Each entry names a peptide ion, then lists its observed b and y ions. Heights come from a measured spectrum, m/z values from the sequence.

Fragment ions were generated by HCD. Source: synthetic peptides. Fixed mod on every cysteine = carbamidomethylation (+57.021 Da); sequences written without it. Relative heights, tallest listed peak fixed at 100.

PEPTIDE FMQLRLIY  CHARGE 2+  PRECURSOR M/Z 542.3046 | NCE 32
"182.081","20" = y1
"279.116","9" = b2
"295.165","4" = y2
"338.684","9" = b5++
"395.226","4" = b6++
"407.175","4" = b3
"468.770","2" = y7++
"564.350","10" = y4
"676.360","20" = b5
"677.434","30" = y5
"789.444","32" = b6
"805.493","100" = y6
"902.528","16" = b7
"936.534","25" = y7

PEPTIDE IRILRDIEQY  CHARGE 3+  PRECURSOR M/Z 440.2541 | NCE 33
"182.081","23" = y1
"270.192","2" = b2
"326.734","4" = b5++
"384.248","100" = b6++
"440.790","34" = b7++
"505.311","59" = b8++
"569.341","20" = b9++

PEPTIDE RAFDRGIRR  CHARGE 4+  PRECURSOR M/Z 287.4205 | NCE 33
"166.114","3" = y2++
"175.119","100" = y1
"219.814","35" = y5+++
"222.656","5" = y3++
"228.146","68" = b2
"251.166","50" = y4++
"258.156","7" = y6+++
"307.179","7" = y7+++
"323.675","10" = b5++
"329.217","3" = y5++
"330.858","33" = y8+++
"352.185","8" = b6++
"375.214","21" = b3
"386.730","2" = y6++
"408.727","4" = b7++
"490.241","27" = b4
"501.326","6" = y4

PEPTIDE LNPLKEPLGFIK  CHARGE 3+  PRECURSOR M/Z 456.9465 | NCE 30
"147.113","16" = y1
"228.134","48" = b2
"260.197","12" = y2
"325.187","4" = b3
"337.715","10" = y6++
"407.265","4" = y3
"464.287","33" = y4
"466.284","21" = y8++
"522.826","12" = y9++
"571.353","100" = y10++
"577.371","7" = y5
"628.374","11" = y11++
"674.424","47" = y6
"695.409","2" = b6
"803.466","23" = y7
"931.561","32" = y8
"1044.645","8" = y9

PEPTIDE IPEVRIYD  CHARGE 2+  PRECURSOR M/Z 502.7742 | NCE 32
"134.045","3" = y1
"211.144","2" = b2
"297.108","3" = y2
"298.182","3" = b5++
"446.232","100" = y7++
"566.293","5" = y4
"595.356","6" = b5
"665.362","31" = y5
"794.404","44" = y6
"891.457","50" = y7

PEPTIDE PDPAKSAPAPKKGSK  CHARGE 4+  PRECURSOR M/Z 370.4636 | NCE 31
"147.113","10" = y1
"213.087","100" = b2
"234.145","6" = y2
"255.140","5" = b5++
"271.504","12" = y8+++
"291.166","28" = y3
"310.140","16" = b3
"322.708","26" = y6++
"334.174","11" = b7++
"381.177","24" = b4
"406.753","83" = y8++
"419.261","18" = y4
"422.922","50" = y13+++
"442.272","10" = y9++
"461.265","14" = y14+++
"485.788","19" = y10++
"509.272","6" = b5
"547.356","16" = y5
"549.835","22" = y11++
"585.354","12" = y12++
"623.351","7" = b13++
"644.409","83" = y6
"715.446","15" = y7
"812.499","15" = y8
"970.568","6" = y10

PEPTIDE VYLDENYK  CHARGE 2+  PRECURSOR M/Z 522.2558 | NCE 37
"147.113","22" = y1
"263.139","54" = b2
"310.176","64" = y2
"391.190","1" = y6++
"424.219","50" = y3
"553.262","49" = y4
"668.289","64" = y5
"781.373","100" = y6
"944.436","32" = y7

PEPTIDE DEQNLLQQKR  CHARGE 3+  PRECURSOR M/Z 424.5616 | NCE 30
"175.119","36" = y1
"216.140","3" = y3++
"245.077","39" = b2
"280.169","16" = y4++
"303.214","16" = y2
"336.711","61" = y5++
"373.135","4" = b3
"393.253","36" = y6++
"431.272","46" = y3
"450.275","51" = y7++
"487.178","5" = b4
"514.304","25" = y8++
"559.331","100" = y4
"578.825","3" = y9++
"600.262","5" = b5
"672.415","80" = y5
"785.499","25" = y6
"899.542","8" = y7

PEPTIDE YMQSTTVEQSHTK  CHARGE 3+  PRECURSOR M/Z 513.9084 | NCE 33
"147.113","8" = y1
"248.160","21" = y2
"295.111","18" = b2
"300.659","2" = y5++
"385.219","16" = y3
"414.714","9" = y7++
"423.170","10" = b3
"465.238","11" = y8++
"472.251","31" = y4
"510.202","3" = b4
"515.762","5" = y9++
"559.278","11" = y10++
"600.310","36" = y5
"623.307","13" = y11++
"688.827","9" = y12++
"729.353","100" = y6
"828.421","37" = y7
"929.469","30" = y8
"1030.516","19" = y9
"1117.548","26" = y10

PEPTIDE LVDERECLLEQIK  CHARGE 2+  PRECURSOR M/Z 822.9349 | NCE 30
"147.113","44" = y1
"213.160","12" = b2
"260.197","40" = y2
"328.187","3" = b3
"388.255","24" = y3
"508.247","16" = b8++
"517.298","22" = y4
"564.790","14" = b9++
"594.824","13" = y9++
"613.330","4" = b5
"629.311","23" = b10++
"630.382","6" = y5
"659.345","100" = y10++
"693.340","21" = b11++
"716.859","11" = y11++
"742.373","3" = b6
"749.882","3" = b12++
"902.404","12" = b7
"1015.488","30" = b8
"1032.539","4" = y8
"1128.572","57" = b9
"1257.614","74" = b10
"1385.673","59" = b11
"1498.757","25" = b12

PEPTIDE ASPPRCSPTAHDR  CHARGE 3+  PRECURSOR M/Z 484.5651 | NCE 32
"159.076","12" = b2
"175.119","18" = y1
"214.106","3" = y3++
"290.146","2" = y2
"348.675","4" = y6++
"427.205","6" = y3
"498.242","9" = y4
"550.257","3" = y9++
"598.783","51" = y10++
"599.290","31" = y5
"639.288","5" = b12++
"647.309","100" = y11++
"690.826","9" = y12++
"696.342","7" = y6
"943.405","2" = y8

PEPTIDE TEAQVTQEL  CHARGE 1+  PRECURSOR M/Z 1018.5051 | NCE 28
"132.102","5" = y1
"231.098","43" = b2
"261.145","5" = y2
"302.135","28" = b3
"389.203","14" = y3
"430.193","100" = b4
"490.251","22" = y4
"529.262","82" = b5
"589.319","10" = y5
"630.309","32" = b6
"717.378","7" = y6
"758.368","20" = b7
"788.415","3" = y7
"887.411","29" = b8

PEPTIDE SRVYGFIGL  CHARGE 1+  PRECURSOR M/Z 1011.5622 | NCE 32
"189.123","15" = y2
"244.140","100" = b2
"302.207","40" = y3
"343.209","57" = b3
"449.276","15" = y4
"506.272","40" = b4
"563.294","38" = b5
"669.361","19" = y6
"710.362","68" = b6
"823.446","55" = b7
"880.468","70" = b8
"924.530","19" = y8

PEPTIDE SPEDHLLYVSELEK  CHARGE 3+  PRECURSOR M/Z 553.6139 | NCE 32
"147.113","44" = y1
"185.092","16" = b2
"276.155","18" = y2
"283.614","8" = b5++
"303.161","2" = y5++
"314.135","1" = b3
"340.156","15" = b6++
"352.695","5" = y6++
"389.239","24" = y3
"396.698","15" = b7++
"429.162","2" = b4
"434.227","4" = y7++
"478.230","9" = b8++
"518.282","13" = y4
"527.764","3" = b9++
"566.221","38" = b5
"605.314","100" = y5
"615.840","8" = y10++
"673.354","5" = y11++
"679.305","40" = b6
"704.383","68" = y6
"737.875","23" = y12++
"786.401","24" = y13++
"792.389","32" = b7
"867.446","86" = y7
"955.452","18" = b8
"980.530","31" = y8
"1054.520","2" = b9
"1093.614","7" = y9
"1345.700","1" = y11